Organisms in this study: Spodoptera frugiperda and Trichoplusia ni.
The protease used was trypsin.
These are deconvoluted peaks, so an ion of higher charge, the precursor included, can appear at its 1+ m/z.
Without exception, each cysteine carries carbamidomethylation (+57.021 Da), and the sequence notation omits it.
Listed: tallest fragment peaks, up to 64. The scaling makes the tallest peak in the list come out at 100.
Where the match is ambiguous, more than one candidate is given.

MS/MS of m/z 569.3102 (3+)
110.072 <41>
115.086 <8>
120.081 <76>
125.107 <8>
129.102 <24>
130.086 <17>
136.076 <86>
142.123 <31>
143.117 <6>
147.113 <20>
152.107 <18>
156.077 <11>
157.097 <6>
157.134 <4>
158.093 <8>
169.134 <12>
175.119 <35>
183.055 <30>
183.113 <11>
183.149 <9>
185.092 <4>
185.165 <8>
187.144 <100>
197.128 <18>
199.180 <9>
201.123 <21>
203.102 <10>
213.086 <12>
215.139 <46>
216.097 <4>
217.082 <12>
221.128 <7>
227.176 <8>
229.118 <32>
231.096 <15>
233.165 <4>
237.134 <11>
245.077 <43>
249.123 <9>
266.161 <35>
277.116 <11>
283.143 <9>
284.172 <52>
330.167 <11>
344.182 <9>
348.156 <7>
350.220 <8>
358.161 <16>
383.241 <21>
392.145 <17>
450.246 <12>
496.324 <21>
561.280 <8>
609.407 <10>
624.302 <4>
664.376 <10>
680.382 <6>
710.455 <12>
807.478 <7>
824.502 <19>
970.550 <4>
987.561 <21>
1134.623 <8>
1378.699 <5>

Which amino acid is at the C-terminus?
Lysine, i.e. K.

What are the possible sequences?
LTIDEFYNTLLVHK - near certain

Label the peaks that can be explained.
mz,ion
147.113,y1
284.172,y2
383.241,y3
496.324,y4
609.407,y5
710.455,y6
824.502,y7
987.561,y8
1134.623,y9
1378.699,y11
215.139,b2
129.102,y1-H2O
130.086,y1-NH3
266.161,y2-H2O
807.478,y7-NH3
197.128,b2-H2O
187.144,a2
199.180,LL-CO internal
201.123,ID-CO internal
216.097,NT internal
217.082,DE-CO internal
227.176,LL internal
229.118,ID internal
237.134,VH internal
245.077,DE internal
249.123,EF-CO internal
277.116,EF internal
330.167,TID internal
350.220,LVH internal
358.161,IDE internal
392.145,DEF internal
110.072,Imm-H
120.081,Imm-F
136.076,Imm-Y

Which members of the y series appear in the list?
y1, y2, y3, y4, y5, y6, y7, y8, y9 and y11.